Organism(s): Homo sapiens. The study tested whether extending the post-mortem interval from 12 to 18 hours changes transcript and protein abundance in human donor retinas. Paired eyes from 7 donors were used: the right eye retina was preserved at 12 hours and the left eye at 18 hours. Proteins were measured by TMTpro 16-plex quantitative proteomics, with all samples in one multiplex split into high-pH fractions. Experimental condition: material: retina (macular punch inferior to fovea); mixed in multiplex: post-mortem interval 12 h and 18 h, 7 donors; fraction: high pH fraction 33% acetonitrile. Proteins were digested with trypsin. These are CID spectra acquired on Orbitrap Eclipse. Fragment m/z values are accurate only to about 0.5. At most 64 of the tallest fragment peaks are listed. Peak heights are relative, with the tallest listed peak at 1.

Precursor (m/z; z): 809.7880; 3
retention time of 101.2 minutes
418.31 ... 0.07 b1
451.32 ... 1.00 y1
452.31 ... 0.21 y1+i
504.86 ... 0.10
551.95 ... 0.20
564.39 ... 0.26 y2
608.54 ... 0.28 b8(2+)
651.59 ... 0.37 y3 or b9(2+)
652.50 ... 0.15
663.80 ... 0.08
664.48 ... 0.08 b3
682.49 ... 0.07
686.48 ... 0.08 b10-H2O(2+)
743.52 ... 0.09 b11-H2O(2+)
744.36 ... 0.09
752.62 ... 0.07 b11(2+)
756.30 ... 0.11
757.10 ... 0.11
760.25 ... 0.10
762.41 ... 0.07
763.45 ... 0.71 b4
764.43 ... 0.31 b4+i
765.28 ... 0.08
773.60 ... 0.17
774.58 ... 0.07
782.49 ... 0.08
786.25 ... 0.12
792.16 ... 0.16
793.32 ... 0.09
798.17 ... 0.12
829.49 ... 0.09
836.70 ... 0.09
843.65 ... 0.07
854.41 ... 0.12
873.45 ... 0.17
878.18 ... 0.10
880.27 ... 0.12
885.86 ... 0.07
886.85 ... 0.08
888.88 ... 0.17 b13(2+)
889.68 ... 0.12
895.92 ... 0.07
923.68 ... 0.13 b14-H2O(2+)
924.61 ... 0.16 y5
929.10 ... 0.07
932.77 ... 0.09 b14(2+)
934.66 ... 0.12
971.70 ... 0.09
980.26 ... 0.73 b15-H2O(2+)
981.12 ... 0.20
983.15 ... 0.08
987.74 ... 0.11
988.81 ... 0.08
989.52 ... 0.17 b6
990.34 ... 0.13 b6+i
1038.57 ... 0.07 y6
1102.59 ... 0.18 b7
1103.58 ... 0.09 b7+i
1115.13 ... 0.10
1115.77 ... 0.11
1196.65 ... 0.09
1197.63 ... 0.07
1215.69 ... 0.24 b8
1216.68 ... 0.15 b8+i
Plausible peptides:
1. (tmtpro)-IDMVPELLSSNLC(cam)SLK(tmtpro)	firm, 99%
Mods: a TMTpro tag on the N-terminus, carbamidomethylation on C13 and a TMTpro tag on K16
Formula: C94[13C]14H185N21[15N]4O32S2
Monoisotopic mass: 2426.3410 Da
Cleavages seen: 11 of 15
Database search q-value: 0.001
From protein: Exosome complex exonuclease RRP44 (DIS3, Q9Y2L1)
Species: Homo sapiens
Measured neutral mass: 2426.342 Da